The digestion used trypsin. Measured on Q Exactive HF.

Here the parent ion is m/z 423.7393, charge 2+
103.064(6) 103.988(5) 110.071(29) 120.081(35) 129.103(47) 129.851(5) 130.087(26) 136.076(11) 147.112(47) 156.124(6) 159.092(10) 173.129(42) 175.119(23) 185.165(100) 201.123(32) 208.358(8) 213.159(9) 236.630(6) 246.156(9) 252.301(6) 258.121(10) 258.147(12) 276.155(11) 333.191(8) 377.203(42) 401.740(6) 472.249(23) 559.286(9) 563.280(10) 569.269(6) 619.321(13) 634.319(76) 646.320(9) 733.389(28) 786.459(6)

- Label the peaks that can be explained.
  129.103: y1-H2O, 130.087: y1-NH3, 147.112: y1, 159.092: immonium W, 185.165: a2, 213.159: b2, 258.147: y2-H2O, 276.155: y2, 377.203: y3, 563.280: y4, 634.319: y5, 733.389: y6

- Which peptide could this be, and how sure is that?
  IVAWTEK
Est. probability: 99%

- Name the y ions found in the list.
  y1, y2, y3, y4, y5 and y6.

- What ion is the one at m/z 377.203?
  At m/z 377.203 the ion is y3, which denotes the last 3 residues (TEK), charge 1+.

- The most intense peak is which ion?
  The ion a2 gives the peak at m/z 185.165; it corresponds to the first 2 residues (IV), charge 1+, minus CO.